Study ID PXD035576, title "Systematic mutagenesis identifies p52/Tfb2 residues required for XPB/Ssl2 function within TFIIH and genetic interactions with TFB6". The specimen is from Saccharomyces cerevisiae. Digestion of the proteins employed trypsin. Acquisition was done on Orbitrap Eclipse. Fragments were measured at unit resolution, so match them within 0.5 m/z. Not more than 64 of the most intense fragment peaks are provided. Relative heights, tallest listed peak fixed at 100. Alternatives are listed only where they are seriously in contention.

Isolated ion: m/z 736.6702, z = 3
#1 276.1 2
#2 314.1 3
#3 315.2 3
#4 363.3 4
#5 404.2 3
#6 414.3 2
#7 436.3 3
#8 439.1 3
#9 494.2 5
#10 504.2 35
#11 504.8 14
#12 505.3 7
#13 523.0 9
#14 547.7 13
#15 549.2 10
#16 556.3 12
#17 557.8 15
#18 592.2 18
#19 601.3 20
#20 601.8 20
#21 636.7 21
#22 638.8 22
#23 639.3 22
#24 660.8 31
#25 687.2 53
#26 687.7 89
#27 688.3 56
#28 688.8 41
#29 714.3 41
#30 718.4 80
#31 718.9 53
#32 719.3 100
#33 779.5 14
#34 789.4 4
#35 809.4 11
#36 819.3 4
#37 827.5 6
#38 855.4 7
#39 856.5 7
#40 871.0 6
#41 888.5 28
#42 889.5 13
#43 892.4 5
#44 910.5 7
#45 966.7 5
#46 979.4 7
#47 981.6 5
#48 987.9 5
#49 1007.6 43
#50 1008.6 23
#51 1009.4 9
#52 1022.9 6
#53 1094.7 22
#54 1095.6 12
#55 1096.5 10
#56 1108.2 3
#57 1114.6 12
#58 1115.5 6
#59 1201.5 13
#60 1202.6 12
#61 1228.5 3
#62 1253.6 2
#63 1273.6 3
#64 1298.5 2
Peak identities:
ion	m/z
y7	779.5
y8 +M	910.5
y9 +P	1007.6
y9++	504.2
y10 +S	1094.7
y10++	547.7
y12++ +PE	660.8
b4	414.3
b9	888.5
b11 +PE	1114.6
b11++	557.8
b12 +S	1201.5
b12++	601.3
b13 +P	1298.5
b16++ +MST	809.4
b19++ +EDI	987.9
y8-H2O	892.4
b9 isotope	889.5
y9 isotope	1008.6
y10 isotope	1095.6
b11 isotope	1115.5
Matches:
* GKLDSESGNPESPMSTEDISK (90%)
Mods: none
Elemental formula: C89H146N24O39S
Calculated mass: 2206.9900 Da
Explained intensity: 30%
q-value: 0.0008
Taxon: Saccharomyces cerevisiae
Precursor neutral mass: 2206.989 Da
Stretches of unproven order: G1-D4, S5-N9, P10-E11, S15-T16, E17-I19, S20-K21